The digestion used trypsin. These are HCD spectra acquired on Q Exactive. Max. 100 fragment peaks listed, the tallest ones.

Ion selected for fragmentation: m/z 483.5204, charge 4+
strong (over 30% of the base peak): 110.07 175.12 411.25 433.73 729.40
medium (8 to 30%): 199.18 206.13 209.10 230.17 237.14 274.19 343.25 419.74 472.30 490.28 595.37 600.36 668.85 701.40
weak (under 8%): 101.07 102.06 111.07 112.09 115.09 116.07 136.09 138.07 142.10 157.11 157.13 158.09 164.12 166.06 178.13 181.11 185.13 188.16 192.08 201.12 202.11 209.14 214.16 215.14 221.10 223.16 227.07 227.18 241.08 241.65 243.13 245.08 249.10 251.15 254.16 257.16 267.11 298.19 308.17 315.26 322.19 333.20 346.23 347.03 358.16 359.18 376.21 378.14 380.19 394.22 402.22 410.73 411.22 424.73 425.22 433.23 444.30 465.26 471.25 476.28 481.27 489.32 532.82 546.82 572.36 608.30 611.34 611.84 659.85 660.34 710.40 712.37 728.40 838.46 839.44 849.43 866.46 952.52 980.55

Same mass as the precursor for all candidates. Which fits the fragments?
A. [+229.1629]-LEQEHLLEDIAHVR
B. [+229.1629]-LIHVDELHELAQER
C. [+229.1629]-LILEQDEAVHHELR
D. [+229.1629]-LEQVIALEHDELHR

Answer: A
In terms of matched b and y ions, the counts are 20 for A, 2 for B, 2 for C and 4 for D.

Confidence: 0.99
Fragment matches:
Q immonium 101.07
E immonium 102.06
H immonium 110.07
R-NH3 immonium 112.09
y1-H2O 157.11
int. IA-CO 157.13
y1-NH3 158.09
y1 175.12
int. AH-CO 181.11
int. IA 185.13
int. LL-CO 199.18
y3^2 206.13
int. AH 209.10
int. HV-CO 209.14
int. LE-CO 215.14
int. HL-CO 223.16
int. ED-H2O 227.07
int. LL 227.18
whole tag 230.17
int. HV 237.14
y4^2 241.65
int. LE 243.13
int. ED 245.08
int. EH-H2O 249.10
int. HL 251.15
y2-NH3 257.16
int. EH 267.11
y2 274.19
y5^2 298.19
int. AHV 308.17
a1 315.26
int. IAH 322.19
b1 343.25
int. LED 358.16
int. EHL 380.19
y3-NH3 394.22
y3 411.25
b5-H2O^2 424.73
b5-NH3^2 425.22
b5^2 433.73
a2 444.30
y4-NH3 465.26
int. LLED 471.25
b2 472.30
b6-H2O^2 481.27
b6^2 490.28
b7^2 546.82
a3 572.36
y5 595.37
b3 600.36
b8^2 611.34
b8^2 isotope 611.84
b9-H2O^2 659.85
b9-NH3^2 660.34
b9^2 668.85
a4 701.40
y6 710.40
b4-NH3 712.37
b4 729.40
a5 838.46
y7 839.44
b5-NH3 849.43
b5 866.46
y8 952.52